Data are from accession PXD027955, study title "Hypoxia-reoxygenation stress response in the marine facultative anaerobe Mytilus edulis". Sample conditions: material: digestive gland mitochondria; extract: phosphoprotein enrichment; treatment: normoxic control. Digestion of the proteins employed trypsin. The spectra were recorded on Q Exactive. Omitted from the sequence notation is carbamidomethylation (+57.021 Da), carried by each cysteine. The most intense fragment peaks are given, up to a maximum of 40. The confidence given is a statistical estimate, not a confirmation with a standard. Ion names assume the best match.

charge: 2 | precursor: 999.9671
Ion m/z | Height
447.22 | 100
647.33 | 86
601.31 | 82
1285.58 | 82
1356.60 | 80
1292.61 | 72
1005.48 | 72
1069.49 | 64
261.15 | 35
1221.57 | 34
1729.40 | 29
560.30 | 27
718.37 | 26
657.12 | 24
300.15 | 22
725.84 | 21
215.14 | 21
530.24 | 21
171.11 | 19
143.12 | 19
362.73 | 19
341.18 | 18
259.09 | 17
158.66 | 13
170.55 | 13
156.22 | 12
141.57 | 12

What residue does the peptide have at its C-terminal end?
K (lysine).

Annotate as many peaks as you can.
y2 261.15
y4 447.22
y5 560.30
y6 647.33
y7 718.37
y10 1069.49
y12 1285.58
y13 1356.60
b2 171.11
b3 300.15
b5 530.24
y12-CH4SO 1221.57
y13-CH4SO 1292.61
a2 143.12
int(TL) 215.14
int(EE) 259.09

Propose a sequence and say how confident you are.
GIEETLATDGM[+15.9949]FASIGENK (99%)

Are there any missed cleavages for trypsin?
No.

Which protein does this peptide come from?
Phosphoinositide phospholipase C (MEDL_26753, A0A8S3RT83), residues 565 to 583; the same sequence is also encoded elsewhere (other genes: 1).

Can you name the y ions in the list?
y2, y4, y5, y6, y7, y10, y12 and y13.

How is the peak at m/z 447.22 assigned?
The peak at m/z 447.22 is assigned to y4, which represents the last 4 residues (GENK), charge 1+.